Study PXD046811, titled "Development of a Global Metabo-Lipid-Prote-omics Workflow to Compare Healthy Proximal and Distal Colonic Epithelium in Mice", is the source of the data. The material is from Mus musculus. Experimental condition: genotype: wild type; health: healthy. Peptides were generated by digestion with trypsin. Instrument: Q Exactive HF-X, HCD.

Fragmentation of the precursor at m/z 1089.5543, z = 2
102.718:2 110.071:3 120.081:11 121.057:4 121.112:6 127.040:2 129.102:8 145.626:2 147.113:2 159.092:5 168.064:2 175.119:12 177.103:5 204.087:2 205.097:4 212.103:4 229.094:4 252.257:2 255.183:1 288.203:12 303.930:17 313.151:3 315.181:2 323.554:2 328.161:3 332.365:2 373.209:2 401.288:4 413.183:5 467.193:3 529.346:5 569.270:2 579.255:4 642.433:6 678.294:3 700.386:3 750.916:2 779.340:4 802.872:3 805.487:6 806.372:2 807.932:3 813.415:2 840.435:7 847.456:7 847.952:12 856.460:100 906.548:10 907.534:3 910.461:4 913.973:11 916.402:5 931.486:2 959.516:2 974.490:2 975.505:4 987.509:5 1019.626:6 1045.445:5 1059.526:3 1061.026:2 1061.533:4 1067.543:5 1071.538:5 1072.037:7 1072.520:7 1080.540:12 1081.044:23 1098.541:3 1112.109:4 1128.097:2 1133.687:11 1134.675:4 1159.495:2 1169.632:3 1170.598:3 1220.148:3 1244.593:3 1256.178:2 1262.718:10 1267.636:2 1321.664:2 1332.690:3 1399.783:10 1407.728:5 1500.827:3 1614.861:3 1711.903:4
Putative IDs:
#1 GFFDPNTHENLTYLQLLR [99%]
Modifications: none | Chemical formula: C100H148N26O29 | Calculated mass: 2177.0906 Da | Mass error: +1.6 ppm
Peak identities: {"y1": 175.12, "y2": 288.20, "y3": 401.29, "y4": 529.35, "y5": 642.43, "y6": 805.49, "y7": 906.55, "y8": 1019.63, "y9": 1133.69, "y10": 1262.72, "y11": 1399.78, "y11++": 700.39, "y12": 1500.83, "y12++": 750.92, "y13": 1614.86, "y13++": 807.93, "y14": 1711.90, "y14++": 856.46, "y15++": 913.97, "y16++": 987.51, "y17++": 1061.03, "b2": 205.10, "b4": 467.19, "b6": 678.29, "b7": 779.34, "b8": 916.40, "b9": 1045.45, "b10": 1159.50, "y14-H2O++": 847.46, "y14-NH3++": 847.95, "a2": 177.10, "precursor-H2O++": 1080.54, "precursor-NH3++": 1081.04, "PN internal": 212.10, "PNT internal": 313.15, "PNTHE internal": 579.26, "imm. H": 110.07, "imm. F": 120.08, "y17++ isotope": 1061.53}